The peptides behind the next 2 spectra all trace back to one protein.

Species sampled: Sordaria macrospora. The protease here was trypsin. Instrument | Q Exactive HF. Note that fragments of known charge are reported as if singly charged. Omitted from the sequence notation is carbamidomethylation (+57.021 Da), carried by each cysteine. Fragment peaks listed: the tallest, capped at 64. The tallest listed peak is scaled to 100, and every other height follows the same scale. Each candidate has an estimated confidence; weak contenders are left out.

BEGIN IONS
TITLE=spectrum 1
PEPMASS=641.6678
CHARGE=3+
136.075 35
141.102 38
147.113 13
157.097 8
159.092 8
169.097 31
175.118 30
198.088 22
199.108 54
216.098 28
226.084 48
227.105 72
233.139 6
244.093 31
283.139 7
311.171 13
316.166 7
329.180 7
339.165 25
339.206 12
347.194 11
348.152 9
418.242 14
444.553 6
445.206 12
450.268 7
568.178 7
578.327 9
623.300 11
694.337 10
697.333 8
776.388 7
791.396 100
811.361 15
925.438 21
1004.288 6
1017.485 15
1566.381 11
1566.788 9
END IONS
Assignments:
141.102  a2
147.113  y1
169.097  b2
316.166  internal PAF
329.180  y3-H2O
339.165  y6-NH3 2+
347.194  y3
348.152  internal AFE
445.206  internal EPAF
450.268  b5
578.327  b6
623.300  y5
694.337  y6
776.388  b8-NH3
791.396  y7
1017.485  y9
Candidates: {"APAPLQTNLPEPAFEAEK": 0.99}

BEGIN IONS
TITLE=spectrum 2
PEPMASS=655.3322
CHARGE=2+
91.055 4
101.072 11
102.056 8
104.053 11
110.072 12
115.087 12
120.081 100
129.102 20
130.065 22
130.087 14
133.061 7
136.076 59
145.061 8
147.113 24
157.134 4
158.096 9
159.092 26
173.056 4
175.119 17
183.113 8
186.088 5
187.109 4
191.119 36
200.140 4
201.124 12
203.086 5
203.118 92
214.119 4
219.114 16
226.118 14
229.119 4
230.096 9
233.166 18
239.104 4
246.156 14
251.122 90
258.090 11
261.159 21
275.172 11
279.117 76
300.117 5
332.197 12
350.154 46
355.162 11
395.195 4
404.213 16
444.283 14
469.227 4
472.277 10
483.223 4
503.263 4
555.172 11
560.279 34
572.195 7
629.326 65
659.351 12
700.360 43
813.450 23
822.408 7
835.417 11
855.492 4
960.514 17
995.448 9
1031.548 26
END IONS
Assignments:
101.072  imm. Q
102.056  imm. E
104.053  imm. M
120.081  imm. F
129.102  y1-H2O
130.087  y1-NH3
147.113  y1
191.119  internal AF-CO
200.140  y2-H2O
201.124  y2-NH3
203.086  internal MA
219.114  internal AF
226.118  internal PQ
233.166  internal FL-CO
251.122  a2
261.159  internal FL
275.172  y3
279.117  b2
332.197  internal AFL
350.154  b3
355.162  internal PQE
404.213  y4
483.223  internal PQEGA
629.326  y6
700.360  y7
813.450  y8
960.514  y9
1031.548  y10
Candidates: {"FMAFLAPQEGAK": 0.99}

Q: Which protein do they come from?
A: Uncharacterized protein (SMACR_00867, A0A8S9A678).

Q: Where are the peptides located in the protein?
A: APAPLQTNLPEPAFEAEK (342-359), FMAFLAPQEGAK (403-414).

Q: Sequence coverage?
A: 30 of 818 residues; coverage 4%.